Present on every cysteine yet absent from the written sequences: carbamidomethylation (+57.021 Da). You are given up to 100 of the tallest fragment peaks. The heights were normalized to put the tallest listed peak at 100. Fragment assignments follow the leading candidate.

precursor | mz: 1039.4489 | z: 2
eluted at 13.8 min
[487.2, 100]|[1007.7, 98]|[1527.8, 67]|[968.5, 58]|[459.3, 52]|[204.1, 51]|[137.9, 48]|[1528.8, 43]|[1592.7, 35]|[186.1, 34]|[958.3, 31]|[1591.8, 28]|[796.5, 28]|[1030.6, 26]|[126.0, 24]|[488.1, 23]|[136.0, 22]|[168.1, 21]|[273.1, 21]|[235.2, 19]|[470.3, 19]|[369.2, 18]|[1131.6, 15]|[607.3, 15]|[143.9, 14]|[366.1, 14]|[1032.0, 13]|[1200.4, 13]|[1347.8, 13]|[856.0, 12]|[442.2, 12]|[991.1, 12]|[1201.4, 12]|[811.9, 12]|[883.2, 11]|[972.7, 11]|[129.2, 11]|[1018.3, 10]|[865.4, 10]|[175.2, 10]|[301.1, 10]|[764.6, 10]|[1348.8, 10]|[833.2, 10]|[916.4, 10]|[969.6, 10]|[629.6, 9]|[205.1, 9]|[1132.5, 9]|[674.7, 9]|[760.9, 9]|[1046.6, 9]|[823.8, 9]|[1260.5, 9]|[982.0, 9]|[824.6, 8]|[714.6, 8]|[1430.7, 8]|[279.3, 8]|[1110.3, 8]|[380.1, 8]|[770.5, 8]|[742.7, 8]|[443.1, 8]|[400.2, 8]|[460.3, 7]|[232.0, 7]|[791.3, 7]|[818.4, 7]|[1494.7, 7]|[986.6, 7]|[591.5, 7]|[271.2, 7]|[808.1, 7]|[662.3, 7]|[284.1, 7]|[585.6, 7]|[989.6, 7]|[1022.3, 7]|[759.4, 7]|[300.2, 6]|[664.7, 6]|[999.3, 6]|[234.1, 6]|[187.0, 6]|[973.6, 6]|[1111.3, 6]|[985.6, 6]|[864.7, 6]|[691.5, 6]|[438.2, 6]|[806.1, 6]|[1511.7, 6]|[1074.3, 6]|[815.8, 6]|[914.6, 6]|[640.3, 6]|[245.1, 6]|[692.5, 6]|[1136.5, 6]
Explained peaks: 136.0 is immonium Y, 175.2 is y1, 369.2 is y3, 459.3 is a4, 470.3 is y4, 487.2 is b4, 488.1 is b4 isotope, 607.3 is y5, 770.5 is y6, 796.5 is y13++, 818.4 is b7, 968.5 is y8, 969.6 is y8 isotope, 982.0 is y16++, 1030.6 is prec-H2O++, 1110.3 is b9, 1111.3 is b9 isotope, 1131.6 is y9, 1132.5 is y9 isotope, 1260.5 is y10, 1347.8 is y11, 1348.8 is y11 isotope, 1494.7 is y12, 1591.8 is y13, 1592.7 is y13 isotope
Hits:
1) DAYHPM(+15.99)SEYPTYHTHGR [0.99]
Modified residues: oxidation on M6
Elemental formula: C91H124N26O29S
Calculated monoisotopic mass: 2076.8748 Da
Precursor error: +4.1 ppm
Matched intensity: 35%
Backbone bonds with an ion: 12 of 16
Organism: Sus scrofa
Observed mass: 2076.883 Da
Order not shown by the fragments: A2-H4, P10-T11, H15-G16

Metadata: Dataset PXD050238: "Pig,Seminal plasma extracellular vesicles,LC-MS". organism=Sus scrofa domesticus. Recorded for this sample: strain: Yorkshire; material: seminal plasma extracellular vesicles; extract: ultracentrifugation-isolated vesicles, urea lysis, FASP trypsin digest. The peptides result from digestion with trypsin. The instrument was Orbitrap Fusion, and the fragmentation method was HCD. Fragment tolerance: 0.5 m/z.